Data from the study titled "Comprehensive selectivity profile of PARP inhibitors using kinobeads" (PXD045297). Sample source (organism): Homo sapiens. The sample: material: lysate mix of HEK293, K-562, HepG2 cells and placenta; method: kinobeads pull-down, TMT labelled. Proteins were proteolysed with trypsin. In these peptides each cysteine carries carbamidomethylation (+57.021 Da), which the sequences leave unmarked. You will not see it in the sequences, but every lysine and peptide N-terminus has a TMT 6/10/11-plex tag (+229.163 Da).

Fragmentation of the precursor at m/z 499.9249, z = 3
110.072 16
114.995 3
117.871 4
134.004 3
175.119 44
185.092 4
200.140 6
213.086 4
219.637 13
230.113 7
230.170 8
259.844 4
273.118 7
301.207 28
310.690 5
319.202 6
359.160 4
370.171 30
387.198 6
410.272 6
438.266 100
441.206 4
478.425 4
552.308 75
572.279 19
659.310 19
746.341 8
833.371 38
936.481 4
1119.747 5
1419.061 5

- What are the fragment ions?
  175.119: y1, 387.198: y3, 572.279: y6, 659.310: y7, 746.341: y8, 833.371: y9, 301.207: b1, 438.266: b2, 219.637: b2^2+, 552.308: b3, 273.118: y2-NH3, 370.171: y3-NH3, 441.206: y4-NH3, 410.272: a2, 185.092: internal PD-CO, 213.086: internal PD, 110.072: imm. H, 230.170: tag ion

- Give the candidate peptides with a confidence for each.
  AHNISSSGGAPDR, very high, 99%